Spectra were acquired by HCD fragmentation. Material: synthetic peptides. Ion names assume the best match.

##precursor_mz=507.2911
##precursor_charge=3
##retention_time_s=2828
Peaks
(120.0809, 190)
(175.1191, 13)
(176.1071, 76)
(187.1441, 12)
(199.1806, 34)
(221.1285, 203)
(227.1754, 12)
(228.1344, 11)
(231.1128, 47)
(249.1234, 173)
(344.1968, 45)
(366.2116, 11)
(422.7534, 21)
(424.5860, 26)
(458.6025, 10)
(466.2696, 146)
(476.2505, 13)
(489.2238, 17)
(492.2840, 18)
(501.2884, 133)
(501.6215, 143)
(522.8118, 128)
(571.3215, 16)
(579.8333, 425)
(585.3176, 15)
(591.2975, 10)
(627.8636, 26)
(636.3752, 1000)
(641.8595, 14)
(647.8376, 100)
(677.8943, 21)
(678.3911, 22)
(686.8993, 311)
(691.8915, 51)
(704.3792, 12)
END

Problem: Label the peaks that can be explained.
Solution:
120.0809,imm F
175.1191,y(1)
199.1806,int. LL-CO
221.1285,a(2)
227.1754,int. LL
228.1344,int. LN
231.1128,b(2)-H2O
249.1234,b(2)
344.1968,b(3)-H2O
366.2116,y(6)²⁺
422.7534,y(7)²⁺
424.5860,y(11)³⁺
466.2696,y(8)²⁺
476.2505,b(4)
501.2884,p-H2O³⁺
501.6215,p-H2O³⁺ isotope
522.8118,y(9)²⁺
571.3215,b(5)-H2O
579.8333,y(10)²⁺
627.8636,y(11)-NH3²⁺
636.3752,y(11)²⁺
677.8943,y(12)-H2O²⁺
678.3911,y(12)-NH3²⁺
686.8993,y(12)²⁺

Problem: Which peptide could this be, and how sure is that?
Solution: FTLNLSLLSRAER (confidence 0.99)